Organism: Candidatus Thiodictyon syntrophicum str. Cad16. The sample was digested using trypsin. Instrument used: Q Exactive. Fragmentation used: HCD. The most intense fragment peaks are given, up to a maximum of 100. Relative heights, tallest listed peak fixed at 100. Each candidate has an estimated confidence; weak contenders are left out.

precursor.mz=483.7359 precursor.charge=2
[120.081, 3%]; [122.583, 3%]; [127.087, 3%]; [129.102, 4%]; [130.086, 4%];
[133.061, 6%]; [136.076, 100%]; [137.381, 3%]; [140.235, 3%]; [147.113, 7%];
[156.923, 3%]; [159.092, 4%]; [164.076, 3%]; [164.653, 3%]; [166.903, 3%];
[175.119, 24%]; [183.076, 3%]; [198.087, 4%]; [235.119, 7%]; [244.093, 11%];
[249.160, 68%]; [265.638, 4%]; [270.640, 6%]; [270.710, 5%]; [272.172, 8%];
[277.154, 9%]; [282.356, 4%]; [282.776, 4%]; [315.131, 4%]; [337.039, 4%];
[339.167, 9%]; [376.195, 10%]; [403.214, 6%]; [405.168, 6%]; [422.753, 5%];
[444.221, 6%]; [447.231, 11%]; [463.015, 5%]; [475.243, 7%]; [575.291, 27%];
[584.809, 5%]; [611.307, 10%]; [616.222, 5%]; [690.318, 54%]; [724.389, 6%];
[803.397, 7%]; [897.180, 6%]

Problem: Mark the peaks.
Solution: 175.119 is y1, 376.195 is y3, 447.231 is y4, 575.291 is y5, 690.318 is y6, 803.397 is y7, 277.154 is b2, 249.160 is a2, 244.093 is DQ internal, 315.131 is DQA internal, 136.076 is Y immonium

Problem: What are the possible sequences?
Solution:
* YLDQASNR, confident, 99%

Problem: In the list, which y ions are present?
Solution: y1, y3, y4, y5, y6 and y7.

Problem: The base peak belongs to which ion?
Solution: The peak at m/z 136.076 is Y immonium: the immonium ion of tyrosine.

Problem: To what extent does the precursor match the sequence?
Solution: By calculation the m/z is 483.7356, which means an error of +0.6 ppm.

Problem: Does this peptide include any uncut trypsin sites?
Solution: Count: 0.